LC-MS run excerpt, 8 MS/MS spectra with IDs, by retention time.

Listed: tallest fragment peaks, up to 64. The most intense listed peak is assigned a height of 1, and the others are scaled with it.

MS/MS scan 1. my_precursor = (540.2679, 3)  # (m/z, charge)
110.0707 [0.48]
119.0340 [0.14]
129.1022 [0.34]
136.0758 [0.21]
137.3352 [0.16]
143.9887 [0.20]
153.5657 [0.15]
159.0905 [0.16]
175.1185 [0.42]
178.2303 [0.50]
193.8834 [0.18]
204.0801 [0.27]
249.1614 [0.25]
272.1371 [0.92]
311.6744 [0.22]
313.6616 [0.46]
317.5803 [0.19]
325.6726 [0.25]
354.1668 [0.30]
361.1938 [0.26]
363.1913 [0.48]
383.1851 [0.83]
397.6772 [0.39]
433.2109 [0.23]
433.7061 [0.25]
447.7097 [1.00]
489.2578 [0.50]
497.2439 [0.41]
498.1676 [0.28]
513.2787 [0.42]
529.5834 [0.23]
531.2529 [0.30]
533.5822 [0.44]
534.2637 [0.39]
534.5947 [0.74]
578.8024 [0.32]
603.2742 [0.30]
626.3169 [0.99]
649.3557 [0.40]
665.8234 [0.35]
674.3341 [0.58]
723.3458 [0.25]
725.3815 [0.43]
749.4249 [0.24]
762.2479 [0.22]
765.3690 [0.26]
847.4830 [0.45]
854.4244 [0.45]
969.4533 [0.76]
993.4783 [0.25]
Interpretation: RN(deam)QLHDEVHQWR (98%)
Modifications: deamidation on N2; Molecular formula: C69H103N25O21; Mass error: +3.6 ppm; Stretches of unproven order: R1-N2, Q3-L4
Fragment matches:
imm. H	110.0707
imm. W	159.0905
y(1)	175.1185
b(2)	272.1371
y(4)^2+	313.6616
b(5)^2+	325.6726
y(2)	361.1938
y(5)^2+	363.1913
b(6)^2+	383.1851
b(7)^2+	447.7097
y(3)	489.2578
b(8)^2+	497.2439
b(4)	513.2787
precursor-H2O^3+	534.2637
precursor-NH3^3+	534.5947
y(4)	626.3169
y(10)-NH3^2+	665.8234
y(10)^2+	674.3341
y(11)-NH3^2+	723.3458
y(5)	725.3815
b(6)	765.3690
y(6)	854.4244
y(7)	969.4533
b(8)	993.4783

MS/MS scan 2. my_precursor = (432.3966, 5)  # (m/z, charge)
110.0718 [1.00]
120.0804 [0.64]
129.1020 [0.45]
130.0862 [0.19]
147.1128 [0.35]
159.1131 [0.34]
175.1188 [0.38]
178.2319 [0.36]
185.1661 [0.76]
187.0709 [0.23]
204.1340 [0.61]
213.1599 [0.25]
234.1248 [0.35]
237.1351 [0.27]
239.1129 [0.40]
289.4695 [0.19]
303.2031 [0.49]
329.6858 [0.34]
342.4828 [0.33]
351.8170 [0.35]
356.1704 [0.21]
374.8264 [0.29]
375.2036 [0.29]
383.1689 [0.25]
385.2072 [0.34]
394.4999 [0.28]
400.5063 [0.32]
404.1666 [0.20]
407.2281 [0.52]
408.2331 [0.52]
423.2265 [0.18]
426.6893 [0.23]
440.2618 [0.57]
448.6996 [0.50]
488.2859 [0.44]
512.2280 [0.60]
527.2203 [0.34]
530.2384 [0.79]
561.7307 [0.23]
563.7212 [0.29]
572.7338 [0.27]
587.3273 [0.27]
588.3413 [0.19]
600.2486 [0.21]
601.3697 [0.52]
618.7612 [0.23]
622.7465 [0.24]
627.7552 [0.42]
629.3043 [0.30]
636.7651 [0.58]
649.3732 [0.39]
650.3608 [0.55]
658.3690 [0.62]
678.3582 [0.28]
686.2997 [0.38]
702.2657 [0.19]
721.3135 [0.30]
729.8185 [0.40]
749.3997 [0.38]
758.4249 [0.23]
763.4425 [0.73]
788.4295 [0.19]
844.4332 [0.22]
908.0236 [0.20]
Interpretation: HTFSGVASVESSSGEAFHVGK + a calcium ion in place of two protons (+37.947 Da) (site open) (90%)
Fragment matches:
imm. H	110.0718
imm. F	120.0804
y(1)-H2O	129.1020
y(1)-NH3	130.0862
y(1)	147.1128
int. GE	187.0709
y(2)	204.1340
int. HV	237.1351
b(2)	239.1129
y(3)	303.2031
y(6)^2+	329.6858
int. AFH	356.1704
y(7)-H2O^2+	385.2072
y(4)	440.2618
b(5)-H2O	512.2280
b(10)^2+	527.2203
b(5)	530.2384
b(11)-H2O^2+	561.7307
y(5)	587.3273
y(12)-H2O^2+	627.7552
b(6)	629.3043
y(12)^2+	636.7651
y(6)	658.3690
y(13)^2+	686.2997
y(14)^2+	729.8185
y(8)	844.4332

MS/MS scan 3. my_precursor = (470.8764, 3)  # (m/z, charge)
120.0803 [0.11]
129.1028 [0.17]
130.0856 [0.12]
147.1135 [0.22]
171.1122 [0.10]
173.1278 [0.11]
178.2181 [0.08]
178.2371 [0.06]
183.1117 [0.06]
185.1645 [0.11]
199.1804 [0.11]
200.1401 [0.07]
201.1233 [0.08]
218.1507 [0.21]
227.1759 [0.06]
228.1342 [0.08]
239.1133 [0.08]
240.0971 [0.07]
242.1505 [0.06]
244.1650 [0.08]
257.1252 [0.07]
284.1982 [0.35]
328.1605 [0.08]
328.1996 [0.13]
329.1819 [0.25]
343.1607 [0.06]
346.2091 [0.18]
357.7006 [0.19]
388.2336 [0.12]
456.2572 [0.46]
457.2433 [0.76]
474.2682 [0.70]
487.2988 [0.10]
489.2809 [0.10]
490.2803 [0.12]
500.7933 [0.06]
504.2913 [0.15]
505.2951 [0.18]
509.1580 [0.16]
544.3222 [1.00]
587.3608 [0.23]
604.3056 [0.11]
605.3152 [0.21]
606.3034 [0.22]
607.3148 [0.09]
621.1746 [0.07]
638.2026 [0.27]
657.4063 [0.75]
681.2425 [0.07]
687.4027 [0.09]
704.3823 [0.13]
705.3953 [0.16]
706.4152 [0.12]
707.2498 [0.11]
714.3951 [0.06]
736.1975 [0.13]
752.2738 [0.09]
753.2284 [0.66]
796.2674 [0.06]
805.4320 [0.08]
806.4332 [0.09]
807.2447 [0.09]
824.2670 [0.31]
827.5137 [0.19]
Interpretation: LNDLEDALQQAK + an iron(III) ion in place of three protons (+52.911 Da) (site open) (90%)
Fragment matches:
y(1)-H2O	129.1028
y(1)-NH3	130.0856
y(1)	147.1135
a(2)	200.1401
y(2)-NH3	201.1233
y(2)	218.1507
b(2)	228.1342
int. QQA	328.1605
y(3)-H2O	328.1996
y(3)-NH3	329.1819
y(3)	346.2091
y(4)-H2O	456.2572
y(4)-NH3	457.2433
y(4)	474.2682
b(4)	509.1580
b(5)-NH3	621.1746
b(5)	638.2026
b(6)-NH3	736.1975
b(6)	753.2284
a(7)	796.2674
b(7)-NH3	807.2447
b(7)	824.2670

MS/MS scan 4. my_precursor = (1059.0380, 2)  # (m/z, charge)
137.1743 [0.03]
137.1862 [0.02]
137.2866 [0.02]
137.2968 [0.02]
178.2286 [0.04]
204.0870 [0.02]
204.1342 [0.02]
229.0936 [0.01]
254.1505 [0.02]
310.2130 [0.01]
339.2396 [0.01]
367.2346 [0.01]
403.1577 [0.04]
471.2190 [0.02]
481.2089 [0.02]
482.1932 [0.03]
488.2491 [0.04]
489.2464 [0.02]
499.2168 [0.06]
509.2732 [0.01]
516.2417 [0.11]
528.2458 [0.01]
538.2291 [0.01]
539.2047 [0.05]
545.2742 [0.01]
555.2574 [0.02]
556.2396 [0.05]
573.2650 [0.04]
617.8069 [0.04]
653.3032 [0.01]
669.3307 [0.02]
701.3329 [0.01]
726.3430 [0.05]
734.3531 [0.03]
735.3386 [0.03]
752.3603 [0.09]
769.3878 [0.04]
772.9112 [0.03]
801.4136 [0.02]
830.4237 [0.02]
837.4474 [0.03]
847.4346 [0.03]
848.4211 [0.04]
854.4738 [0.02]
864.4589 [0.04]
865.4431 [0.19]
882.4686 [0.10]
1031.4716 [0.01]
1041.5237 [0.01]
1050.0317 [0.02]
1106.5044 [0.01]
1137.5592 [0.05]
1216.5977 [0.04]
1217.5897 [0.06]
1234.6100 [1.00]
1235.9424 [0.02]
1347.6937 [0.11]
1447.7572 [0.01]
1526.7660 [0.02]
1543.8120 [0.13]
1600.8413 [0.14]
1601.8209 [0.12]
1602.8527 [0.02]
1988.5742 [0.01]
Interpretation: SSNNLGPVLPPTNVGSNTYGK at M+1 (90%)
Modifications: none; Molecular formula: C91H146N26O32; Stretches of unproven order: S1-N4, P7-V8, P11-V14, S16-Y19, G20-K21
Fragment matches:
y(2)	204.1342
int. NN	229.0936
int. GPV	254.1505
int. PVL	310.2130
int. LGPV	367.2346
b(4)	403.1577
a(5)	488.2491
b(5)-NH3	499.2168
int. PPTNV	509.2732
b(5)	516.2417
b(6)-H2O	555.2574
b(6)-NH3	556.2396
b(6)	573.2650
y(12)^2+	617.8069
y(7)	726.3430
b(8)-NH3	752.3603
b(8)	769.3878
a(9)	854.4738
b(9)-H2O	864.4589
b(9)-NH3	865.4431
b(9)	882.4686
precursor-NH3^2+	1050.0317
y(11)	1137.5592
y(12)-H2O	1216.5977
y(12)-NH3	1217.5897
y(12)	1234.6100
y(13)	1347.6937
b(15)	1447.7572
y(15)	1543.8120
y(16)	1600.8413

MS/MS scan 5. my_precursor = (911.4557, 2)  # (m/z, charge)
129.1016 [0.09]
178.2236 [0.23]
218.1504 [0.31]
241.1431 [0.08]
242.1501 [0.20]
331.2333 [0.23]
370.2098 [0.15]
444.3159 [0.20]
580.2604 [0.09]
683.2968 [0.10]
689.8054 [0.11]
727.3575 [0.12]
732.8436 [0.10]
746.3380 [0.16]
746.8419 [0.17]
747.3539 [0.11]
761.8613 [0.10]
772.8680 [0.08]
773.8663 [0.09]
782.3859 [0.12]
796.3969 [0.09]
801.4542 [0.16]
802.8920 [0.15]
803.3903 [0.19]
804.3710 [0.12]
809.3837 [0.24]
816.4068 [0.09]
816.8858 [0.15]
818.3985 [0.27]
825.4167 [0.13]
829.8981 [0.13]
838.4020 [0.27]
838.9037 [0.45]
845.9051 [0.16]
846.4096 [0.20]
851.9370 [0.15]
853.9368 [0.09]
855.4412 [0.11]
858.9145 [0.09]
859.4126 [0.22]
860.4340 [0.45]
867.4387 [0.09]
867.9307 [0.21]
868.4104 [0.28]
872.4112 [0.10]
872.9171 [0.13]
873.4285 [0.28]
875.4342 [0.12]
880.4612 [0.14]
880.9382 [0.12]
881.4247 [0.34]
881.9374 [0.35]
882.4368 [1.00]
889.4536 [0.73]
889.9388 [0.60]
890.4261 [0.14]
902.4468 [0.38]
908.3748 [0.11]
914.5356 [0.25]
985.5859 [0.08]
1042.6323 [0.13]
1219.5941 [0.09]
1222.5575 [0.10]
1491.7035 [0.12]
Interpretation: LQQLEDKLNNELLAK with an iron(III) ion in place of three protons (+52.911 Da); the site is not settled (90%)
Fragment matches:
y(1)-H2O	129.1016
y(2)	218.1504
b(2)	242.1501
y(3)	331.2333
b(3)	370.2098
y(4)	444.3159
b(11)^2+	689.8054
b(12)^2+	746.3380
b(12)^2+ M+1	746.8419
y(7)	801.4542
b(13)^2+	802.8920
b(13)^2+ M+1	803.3903
b(14)-NH3^2+	829.8981
b(14)^2+	838.4020
b(14)^2+ M+1	838.9037
y(14)-H2O^2+	845.9051
y(14)-NH3^2+	846.4096
precursor-H2O^2+	902.4468
b(7)	908.3748
y(8)	914.5356
y(9)	1042.6323

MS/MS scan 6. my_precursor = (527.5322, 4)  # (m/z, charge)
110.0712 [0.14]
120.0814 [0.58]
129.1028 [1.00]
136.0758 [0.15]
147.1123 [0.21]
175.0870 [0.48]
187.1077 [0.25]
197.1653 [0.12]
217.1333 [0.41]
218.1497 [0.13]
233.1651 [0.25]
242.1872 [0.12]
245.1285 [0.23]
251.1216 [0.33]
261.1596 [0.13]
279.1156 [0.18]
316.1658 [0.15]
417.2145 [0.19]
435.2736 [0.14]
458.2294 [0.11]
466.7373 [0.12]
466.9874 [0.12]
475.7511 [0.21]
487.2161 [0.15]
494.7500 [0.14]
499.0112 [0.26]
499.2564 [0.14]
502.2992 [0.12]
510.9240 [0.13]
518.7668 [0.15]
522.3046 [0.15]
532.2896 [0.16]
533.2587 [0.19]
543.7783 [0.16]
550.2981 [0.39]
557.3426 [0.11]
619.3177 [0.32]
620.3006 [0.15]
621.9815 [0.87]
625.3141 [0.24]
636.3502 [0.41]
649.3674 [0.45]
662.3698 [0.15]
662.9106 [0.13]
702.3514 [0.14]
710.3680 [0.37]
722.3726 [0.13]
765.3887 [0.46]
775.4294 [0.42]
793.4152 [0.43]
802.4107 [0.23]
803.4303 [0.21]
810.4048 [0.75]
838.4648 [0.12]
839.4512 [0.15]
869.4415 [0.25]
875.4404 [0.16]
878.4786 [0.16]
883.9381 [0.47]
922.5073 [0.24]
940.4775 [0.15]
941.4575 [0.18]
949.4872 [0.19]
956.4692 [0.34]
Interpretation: KLPFAEGLYHFYHNGLAK at M+2 (99%)
Modifications: none; Molecular formula: C102H145N25O24; Stretches of unproven order: K1-L2, G7-L8, Y12-H13, N14-L16
Fragment matches:
imm. H	110.0712
imm. F	120.0814
y(1)-H2O	129.1028
imm. Y	136.0758
y(1)	147.1123
y(2)	218.1497
b(2)	242.1872
int. PFA	316.1658
y(10)^3+	417.2145
y(8)-NH3^2+	466.7373
y(5)	502.2992
y(9)^2+	543.7783
b(5)	557.3426
y(16)^3+	621.9815
y(10)^2+	625.3141
y(12)^2+	710.3680
b(13)-H2O^2+	793.4152
y(7)	802.4107
y(14)^2+	810.4048
b(8)-NH3	839.4512
y(15)^2+	883.9381
y(8)	949.4872

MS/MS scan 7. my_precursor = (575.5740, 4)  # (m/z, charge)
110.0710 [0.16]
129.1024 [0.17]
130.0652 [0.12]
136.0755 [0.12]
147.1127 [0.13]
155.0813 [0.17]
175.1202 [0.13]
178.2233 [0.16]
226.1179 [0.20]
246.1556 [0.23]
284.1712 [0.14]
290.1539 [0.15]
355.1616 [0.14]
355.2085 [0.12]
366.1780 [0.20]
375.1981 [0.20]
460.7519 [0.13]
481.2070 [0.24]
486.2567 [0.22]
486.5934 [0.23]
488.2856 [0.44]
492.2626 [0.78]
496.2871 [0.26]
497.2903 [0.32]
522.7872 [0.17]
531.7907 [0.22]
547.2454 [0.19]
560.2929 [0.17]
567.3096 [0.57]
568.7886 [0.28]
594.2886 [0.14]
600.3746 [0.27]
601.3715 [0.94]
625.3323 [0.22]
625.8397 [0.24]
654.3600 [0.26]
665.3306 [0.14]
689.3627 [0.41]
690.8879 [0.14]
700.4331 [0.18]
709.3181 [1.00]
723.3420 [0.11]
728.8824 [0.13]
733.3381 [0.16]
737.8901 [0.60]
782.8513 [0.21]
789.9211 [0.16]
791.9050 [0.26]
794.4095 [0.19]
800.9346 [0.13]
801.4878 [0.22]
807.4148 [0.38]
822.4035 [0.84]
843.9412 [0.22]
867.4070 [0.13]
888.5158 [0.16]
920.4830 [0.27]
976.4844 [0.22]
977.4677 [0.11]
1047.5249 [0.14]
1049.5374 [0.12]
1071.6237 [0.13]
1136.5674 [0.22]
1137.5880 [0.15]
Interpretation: RGDLHVTLTSAVGTSTVLLAER at M+3 (90%)
Modifications: none; Molecular formula: C98H170N30O33; Stretches of unproven order: R1-H5, V6-V12, A20-E21
Fragment matches:
imm. H	110.0710
y(1)	175.1202
b(5)^2+	290.1539
int. DLH	366.1780
y(3)	375.1981
y(4)	488.2856
b(10)-H2O^2+	531.7907
b(11)-H2O^2+	567.3096
y(5)	601.3715
b(12)^2+	625.8397
b(13)^2+	654.3600
y(6)	700.4331
b(16)-H2O^2+	789.9211
y(16)-H2O^2+	800.9346
y(7)	801.4878
y(8)	888.5158

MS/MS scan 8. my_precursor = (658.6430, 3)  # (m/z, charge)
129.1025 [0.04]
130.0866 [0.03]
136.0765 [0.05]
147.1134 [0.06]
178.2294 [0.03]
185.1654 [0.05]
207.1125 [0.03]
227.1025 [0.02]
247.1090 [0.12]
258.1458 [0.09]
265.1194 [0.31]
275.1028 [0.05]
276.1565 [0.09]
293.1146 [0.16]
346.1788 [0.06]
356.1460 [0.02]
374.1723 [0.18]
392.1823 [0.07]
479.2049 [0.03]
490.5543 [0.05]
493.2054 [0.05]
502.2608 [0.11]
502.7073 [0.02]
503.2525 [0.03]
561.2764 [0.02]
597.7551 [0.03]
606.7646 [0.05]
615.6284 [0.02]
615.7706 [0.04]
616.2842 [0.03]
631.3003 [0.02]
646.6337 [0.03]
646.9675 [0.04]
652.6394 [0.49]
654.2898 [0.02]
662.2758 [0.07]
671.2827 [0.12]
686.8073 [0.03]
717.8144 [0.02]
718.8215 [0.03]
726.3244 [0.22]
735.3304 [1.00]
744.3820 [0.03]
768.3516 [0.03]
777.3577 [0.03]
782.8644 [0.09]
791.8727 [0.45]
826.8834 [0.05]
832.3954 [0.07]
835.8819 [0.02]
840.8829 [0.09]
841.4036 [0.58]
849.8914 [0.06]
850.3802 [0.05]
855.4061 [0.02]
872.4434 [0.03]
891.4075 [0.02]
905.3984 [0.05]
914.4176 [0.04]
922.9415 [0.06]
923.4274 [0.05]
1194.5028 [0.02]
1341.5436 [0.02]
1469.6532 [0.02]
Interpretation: EYVLPSFEVQLEPEEK plus a calcium ion in place of two protons (+37.947 Da), site not determined (90%)
Fragment matches:
y(1)-H2O	129.1025
y(1)-NH3	130.0866
imm. Y	136.0765
y(1)	147.1134
int. EP	227.1025
y(2)-H2O	258.1458
a(2)	265.1194
b(2)-H2O	275.1028
y(2)	276.1565
b(2)	293.1146
int. EPE	356.1460
b(3)-H2O	374.1723
b(3)	392.1823
y(14)^3+	561.2764
y(15)^3+	615.6284
y(5)	631.3003
precursor-H2O^3+	652.6394
y(11)^2+	686.8073
y(12)-H2O^2+	726.3244
y(12)^2+	735.3304
y(6)	744.3820
y(13)-H2O^2+	782.8644
y(13)^2+	791.8727
y(14)-H2O^2+	832.3954
y(14)^2+	841.4036
y(7)-NH3	855.4061
y(7)	872.4434
y(15)-NH3^2+	914.4176
y(15)^2+	922.9415
y(12)	1469.6532

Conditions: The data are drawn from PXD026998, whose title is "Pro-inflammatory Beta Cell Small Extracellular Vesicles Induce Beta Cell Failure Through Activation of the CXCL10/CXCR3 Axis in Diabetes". Sample source (organism): Mus musculus. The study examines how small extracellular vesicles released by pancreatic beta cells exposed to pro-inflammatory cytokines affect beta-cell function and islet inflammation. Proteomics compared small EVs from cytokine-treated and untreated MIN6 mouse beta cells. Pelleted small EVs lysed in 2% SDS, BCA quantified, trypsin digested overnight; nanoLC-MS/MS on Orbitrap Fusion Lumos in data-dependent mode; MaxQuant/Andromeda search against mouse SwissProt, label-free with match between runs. Recorded for this sample: strain: MIN6; material: small extracellular vesicles from beta cells. Proteins were cut into peptides with trypsin. Precursors were fragmented using HCD; instrument: Orbitrap Fusion Lumos.